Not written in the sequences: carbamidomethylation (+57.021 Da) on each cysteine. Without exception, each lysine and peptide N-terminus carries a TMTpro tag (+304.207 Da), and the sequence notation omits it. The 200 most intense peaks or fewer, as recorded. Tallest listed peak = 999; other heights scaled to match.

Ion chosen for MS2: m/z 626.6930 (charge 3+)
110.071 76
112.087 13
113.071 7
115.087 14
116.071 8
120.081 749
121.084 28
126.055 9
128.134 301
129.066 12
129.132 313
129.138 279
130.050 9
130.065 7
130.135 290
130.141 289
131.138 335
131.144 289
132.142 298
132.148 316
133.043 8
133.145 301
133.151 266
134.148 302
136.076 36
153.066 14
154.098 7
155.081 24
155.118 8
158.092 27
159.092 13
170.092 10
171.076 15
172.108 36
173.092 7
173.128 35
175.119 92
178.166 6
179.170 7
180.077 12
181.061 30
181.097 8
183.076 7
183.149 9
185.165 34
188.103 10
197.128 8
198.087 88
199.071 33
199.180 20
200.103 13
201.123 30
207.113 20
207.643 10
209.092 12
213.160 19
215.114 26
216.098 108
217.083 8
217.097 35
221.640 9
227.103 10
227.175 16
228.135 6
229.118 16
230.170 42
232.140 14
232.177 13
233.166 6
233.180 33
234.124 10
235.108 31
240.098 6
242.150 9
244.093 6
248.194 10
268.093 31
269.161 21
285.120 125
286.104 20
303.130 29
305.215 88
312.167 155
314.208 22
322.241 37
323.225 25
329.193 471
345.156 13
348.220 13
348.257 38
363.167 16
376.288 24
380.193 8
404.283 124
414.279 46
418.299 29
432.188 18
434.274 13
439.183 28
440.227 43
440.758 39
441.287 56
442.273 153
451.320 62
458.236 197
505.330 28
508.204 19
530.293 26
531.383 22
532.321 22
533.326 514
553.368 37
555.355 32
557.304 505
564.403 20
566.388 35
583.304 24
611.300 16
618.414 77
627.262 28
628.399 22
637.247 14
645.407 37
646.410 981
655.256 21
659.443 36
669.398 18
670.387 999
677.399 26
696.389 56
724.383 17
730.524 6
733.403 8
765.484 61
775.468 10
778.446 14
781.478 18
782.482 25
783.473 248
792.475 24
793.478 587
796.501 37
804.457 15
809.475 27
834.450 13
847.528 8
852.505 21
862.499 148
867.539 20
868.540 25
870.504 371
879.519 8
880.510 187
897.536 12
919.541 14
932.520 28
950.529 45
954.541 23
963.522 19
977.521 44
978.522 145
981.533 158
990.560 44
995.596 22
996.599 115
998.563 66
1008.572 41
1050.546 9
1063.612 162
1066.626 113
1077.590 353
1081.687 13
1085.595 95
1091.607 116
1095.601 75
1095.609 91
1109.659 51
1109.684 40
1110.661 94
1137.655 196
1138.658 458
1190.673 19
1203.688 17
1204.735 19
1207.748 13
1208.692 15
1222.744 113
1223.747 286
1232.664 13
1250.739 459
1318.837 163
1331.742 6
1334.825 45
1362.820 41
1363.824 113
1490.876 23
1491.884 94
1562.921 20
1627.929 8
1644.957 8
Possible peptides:
  VEIFSQSLLVEPGR (0.99)
PTMs: only the fixed ones
Formula: C79[13C]7H141N19[15N]2O25
Theoretical neutral mass: 1877.0583 Da
Error: -0.6 ppm
Share of listed intensity explained: 69%
Cleavages seen: 13 of 13
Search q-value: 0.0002
From protein: Microtubule-associated protein tau (Mapt, P19332)
Neutral mass: 1877.057 Da
Stretches of unproven order: none
Explained peaks: 112.087 (immonium R-NH3); 120.081 (immonium F); 121.084 (immonium F isotope); 128.134 (reporter ion); 129.132 (reporter ion); 129.138 (reporter ion); 130.135 (reporter ion); 130.141 (reporter ion); 131.138 (reporter ion); 131.144 (reporter ion); 132.142 (reporter ion); 132.148 (reporter ion); 133.145 (reporter ion); 133.151 (reporter ion); 134.148 (reporter ion); 155.081 (int(PG)); 158.092 (y1-NH3); 173.128 (int(SL-CO)); 175.119 (y1); 185.165 (int(LV-CO)); 188.103 (int(SQ-CO)); 198.087 (int(SQ-H2O)); 199.180 (int(LL-CO)); 201.123 (int(SL)); 207.113 (int(FS-CO)); 209.092 (int(EP-H2O)); 213.160 (int(LV)); 215.114 (y2-NH3); 216.098 (int(SQ)); 217.097 (int(FS-H2O)); 227.103 (int(EP)); 227.175 (int(LL)); 229.118 (int(VE)); 232.140 (y2); 235.108 (int(FS)); 285.120 (int(SQS-H2O)); 303.130 (int(SQS)); 305.215 (tag ion); 312.167 (y3-NH3); 314.208 (int(SLL)); 329.193 (y3); 345.156 (int(FSQ-H2O)); 363.167 (int(FSQ)); 376.288 (a1); 404.283 (b1); 440.227 (y4-H2O); 458.236 (y4); 505.330 (a2); 533.326 (b2); 557.304 (y5); 618.414 (a3); 628.399 (b3-H2O); 646.410 (b3); 670.387 (y6); 765.484 (a4); 775.468 (b4-H2O); 783.473 (y7); 793.478 (b4); 862.499 (b5-H2O); 870.504 (y8); 880.510 (b5); 981.533 (y9-NH3); 990.560 (b6-H2O); 998.563 (y9); 1008.572 (b6); 1077.590 (b7-H2O); 1085.595 (y10); 1095.601 (b7); 1190.673 (b8-H2O); 1208.692 (b8); 1232.664 (y11)

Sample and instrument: In terms of species, the sample is from Rattus norvegicus. Conditions of this sample: material: hippocampus; time: aged (70 weeks old at start); tmt mix: ethanol gavage and water gavage rats; fraction: 10. Enzyme: trypsin. MS used: Q Exactive HF.